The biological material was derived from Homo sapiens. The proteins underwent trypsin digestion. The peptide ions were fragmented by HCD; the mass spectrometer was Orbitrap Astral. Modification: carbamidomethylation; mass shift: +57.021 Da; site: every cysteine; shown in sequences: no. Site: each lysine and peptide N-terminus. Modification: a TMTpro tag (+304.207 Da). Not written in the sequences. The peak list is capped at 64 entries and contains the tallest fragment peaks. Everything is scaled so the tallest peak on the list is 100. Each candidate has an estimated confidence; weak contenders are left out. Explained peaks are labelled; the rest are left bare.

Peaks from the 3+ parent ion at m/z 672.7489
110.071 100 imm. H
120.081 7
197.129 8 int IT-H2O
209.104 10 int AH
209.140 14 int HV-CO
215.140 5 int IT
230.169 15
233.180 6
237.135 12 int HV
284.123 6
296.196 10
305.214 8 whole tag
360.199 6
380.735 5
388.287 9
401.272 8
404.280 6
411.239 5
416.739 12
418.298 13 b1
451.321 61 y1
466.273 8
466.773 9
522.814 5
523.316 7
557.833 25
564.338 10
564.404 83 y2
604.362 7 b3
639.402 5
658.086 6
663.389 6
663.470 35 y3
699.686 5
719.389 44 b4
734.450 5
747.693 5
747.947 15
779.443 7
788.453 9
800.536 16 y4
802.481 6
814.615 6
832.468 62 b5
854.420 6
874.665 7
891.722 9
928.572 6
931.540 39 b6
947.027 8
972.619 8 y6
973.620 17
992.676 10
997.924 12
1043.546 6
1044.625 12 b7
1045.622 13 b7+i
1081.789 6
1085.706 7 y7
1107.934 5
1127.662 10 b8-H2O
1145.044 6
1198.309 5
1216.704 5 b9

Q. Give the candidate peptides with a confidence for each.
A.
1) LGEDIVITAHVLK	99%

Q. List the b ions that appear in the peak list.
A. b1, b3, b4, b5, b6, b7 and b9.

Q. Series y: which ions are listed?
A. y1, y2, y3, y4, y6 and y7.

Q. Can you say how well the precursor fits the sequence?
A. The calculated m/z is 672.7498, so the error is -1.4 ppm.

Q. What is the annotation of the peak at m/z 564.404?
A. That's y2 at m/z 564.404, in other words the last 2 residues (LK), charge 1+.